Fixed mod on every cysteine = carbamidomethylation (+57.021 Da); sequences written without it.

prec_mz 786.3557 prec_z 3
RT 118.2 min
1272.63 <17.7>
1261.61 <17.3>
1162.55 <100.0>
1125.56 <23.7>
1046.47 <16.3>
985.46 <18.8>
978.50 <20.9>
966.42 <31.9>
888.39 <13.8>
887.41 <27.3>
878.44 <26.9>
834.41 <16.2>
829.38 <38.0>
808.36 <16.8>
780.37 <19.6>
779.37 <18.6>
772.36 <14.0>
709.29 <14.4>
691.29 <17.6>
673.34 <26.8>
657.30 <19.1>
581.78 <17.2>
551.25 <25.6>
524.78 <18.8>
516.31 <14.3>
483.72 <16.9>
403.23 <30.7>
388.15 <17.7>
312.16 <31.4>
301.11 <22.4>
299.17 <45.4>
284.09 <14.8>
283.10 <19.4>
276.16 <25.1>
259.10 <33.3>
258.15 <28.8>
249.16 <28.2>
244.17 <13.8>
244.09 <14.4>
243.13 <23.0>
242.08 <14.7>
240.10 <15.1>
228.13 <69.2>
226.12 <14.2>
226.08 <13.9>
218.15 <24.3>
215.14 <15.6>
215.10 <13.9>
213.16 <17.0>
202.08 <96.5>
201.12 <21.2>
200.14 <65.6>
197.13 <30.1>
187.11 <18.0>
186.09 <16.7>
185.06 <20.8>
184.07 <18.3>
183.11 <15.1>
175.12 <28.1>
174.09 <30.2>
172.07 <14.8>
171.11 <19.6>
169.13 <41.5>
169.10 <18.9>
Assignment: NSGEPVDM[Oxidation]SYVPVHGAYFDEK - 99%
Formula: C104H149N25O36S; Calculated monoisotopic mass: 2356.0318 Da; Backbone bonds with an ion: 9 of 20; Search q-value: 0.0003; From protein: glucuronosyltransferase (ugt-31, Q86S61); Species: Caenorhabditis elegans; Observed mass: 2356.045 Da
Fragment assignments:
a2	174.09
b2-H2O	184.07
b2-NH3	185.06
b2	202.08
b3-NH3	242.08
y2-H2O	258.15
b3	259.10
y2	276.16
int. PVD	312.16
b4	388.15
y8^2+	483.72
y10^2+	581.78
int. PVDM[Oxidation]SY	709.29
y6	772.36
y7	829.38
y15^2+	887.41
y8	966.42
y17^2+	985.46
y10	1162.55

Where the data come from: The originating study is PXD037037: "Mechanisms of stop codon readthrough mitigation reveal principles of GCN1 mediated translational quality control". The study's record names Caenorhabditis elegans and Homo sapiens. Cleavage enzyme: trypsin. Acquisition: HCD on Q Exactive HF.